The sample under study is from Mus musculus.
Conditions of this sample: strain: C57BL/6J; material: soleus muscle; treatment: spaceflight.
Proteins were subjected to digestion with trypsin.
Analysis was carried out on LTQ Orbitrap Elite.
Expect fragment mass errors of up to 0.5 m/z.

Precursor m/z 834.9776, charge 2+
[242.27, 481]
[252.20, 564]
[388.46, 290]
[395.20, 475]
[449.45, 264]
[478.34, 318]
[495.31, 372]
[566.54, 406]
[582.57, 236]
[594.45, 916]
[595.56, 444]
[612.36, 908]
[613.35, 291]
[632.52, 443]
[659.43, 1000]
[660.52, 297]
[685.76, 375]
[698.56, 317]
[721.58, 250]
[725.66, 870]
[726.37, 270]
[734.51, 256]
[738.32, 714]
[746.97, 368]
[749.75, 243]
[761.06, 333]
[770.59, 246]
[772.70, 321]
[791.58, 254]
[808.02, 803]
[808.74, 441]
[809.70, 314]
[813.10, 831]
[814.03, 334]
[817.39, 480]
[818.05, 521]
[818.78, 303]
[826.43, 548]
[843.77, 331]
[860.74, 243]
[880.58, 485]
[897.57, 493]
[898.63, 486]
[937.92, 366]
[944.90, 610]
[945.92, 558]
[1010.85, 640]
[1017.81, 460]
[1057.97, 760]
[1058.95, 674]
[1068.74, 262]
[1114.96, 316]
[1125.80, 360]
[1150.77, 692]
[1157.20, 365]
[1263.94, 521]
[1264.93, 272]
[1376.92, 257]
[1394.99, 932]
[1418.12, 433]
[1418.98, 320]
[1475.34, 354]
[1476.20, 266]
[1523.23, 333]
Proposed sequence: [Carbamidomethyl]-HGC[Carbamidomethyl]TVLTALGTILKK
Confidence: 60%
Lower-ranked matches: H[Carbamidomethyl]GC[Carbamidomethyl]TVLTALGTILKK (25%)
The site of the modification is ambiguous.
Species: Mus musculus | Neutral mass: 1667.941 Da
Annotation (best match): {"y6": 659.43, "b13": 1394.99, "b5-H2O": 594.45, "b5": 612.36, "b6": 725.66, "y10": 1057.97, "y14++": 738.32, "b9": 1010.85, "y9": 944.90, "b2": 252.20, "precursor-H2O++": 826.43, "b8": 897.57, "b5-H2O iso1": 595.56, "y13": 1418.12, "b4-H2O": 495.31, "y11": 1157.20, "y14": 1475.34, "y8": 843.77, "y7": 772.70, "y13 iso1": 1418.98, "y6 iso1": 660.52, "b5 iso1": 613.35, "y3": 388.46, "y14 iso1": 1476.20, "b8++": 449.45, "b13-H2O": 1376.92}